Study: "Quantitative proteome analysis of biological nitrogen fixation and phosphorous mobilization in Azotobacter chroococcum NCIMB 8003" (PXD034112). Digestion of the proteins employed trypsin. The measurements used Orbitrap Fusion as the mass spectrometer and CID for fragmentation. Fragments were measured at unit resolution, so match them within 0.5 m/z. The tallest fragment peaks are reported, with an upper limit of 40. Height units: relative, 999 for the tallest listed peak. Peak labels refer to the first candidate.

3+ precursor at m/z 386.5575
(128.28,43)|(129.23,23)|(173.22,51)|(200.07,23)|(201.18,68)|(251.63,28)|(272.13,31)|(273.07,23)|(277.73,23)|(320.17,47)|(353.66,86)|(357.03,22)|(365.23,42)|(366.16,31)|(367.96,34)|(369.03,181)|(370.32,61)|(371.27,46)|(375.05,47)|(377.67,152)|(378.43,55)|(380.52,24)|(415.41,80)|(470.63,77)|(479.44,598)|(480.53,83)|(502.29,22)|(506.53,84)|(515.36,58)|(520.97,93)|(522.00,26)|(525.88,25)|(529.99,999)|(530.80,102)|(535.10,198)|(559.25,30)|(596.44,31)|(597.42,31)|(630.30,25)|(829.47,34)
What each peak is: y3+ = 365.23, y4+ = 502.29, y5+ = 559.25, y6+ = 630.30, y8+ = 829.47, y8++ = 415.41, y9++ = 479.44, y10++ = 529.99, y10+++ = 353.66, b10++ = 506.53, y10-H2O++ = 520.97, a2+ = 173.22
Call: VTKAQAGHFAK (99%)
Chemical formula: C52H84N16O14
Precursor error: +13.3 ppm
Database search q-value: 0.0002
Observed mass: 1156.651 Da
Order not fixed by the main ion series: A4-Q5, F9-A10